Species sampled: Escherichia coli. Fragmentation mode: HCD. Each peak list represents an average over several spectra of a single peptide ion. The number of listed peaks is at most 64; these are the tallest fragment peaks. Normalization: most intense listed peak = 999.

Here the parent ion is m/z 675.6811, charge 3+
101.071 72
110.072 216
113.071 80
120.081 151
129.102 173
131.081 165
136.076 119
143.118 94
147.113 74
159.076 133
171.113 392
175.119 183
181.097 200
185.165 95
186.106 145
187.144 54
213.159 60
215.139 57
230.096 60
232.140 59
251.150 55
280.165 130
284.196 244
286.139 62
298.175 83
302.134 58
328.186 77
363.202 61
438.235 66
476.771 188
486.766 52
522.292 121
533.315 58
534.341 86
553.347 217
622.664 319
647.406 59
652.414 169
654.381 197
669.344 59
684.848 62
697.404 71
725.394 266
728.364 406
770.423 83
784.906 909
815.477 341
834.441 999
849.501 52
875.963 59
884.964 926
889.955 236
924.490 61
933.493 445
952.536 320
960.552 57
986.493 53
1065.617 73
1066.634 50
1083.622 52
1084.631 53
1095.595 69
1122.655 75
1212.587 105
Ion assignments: 175.119 is y1 | 770.423 is y6 | 986.493 is y8 | 1212.587 is y10 | 159.076 is b2 | 438.235 is b5-H2O | 131.081 is a2 | 120.081 is Imm-F | 136.076 is Imm-Y
Suggested sequence: GTPTVISR(cit)PESEFTAIYR (probable, 90%)
Elemental formula: C90H141N23O30; Theoretical neutral mass: 2024.0215 Da; Share of listed intensity explained: 10%; Source protein: Iron-sulfur cluster carrier protein (mrp, P0AF08); Location: 326-343; Protein's organism: Escherichia coli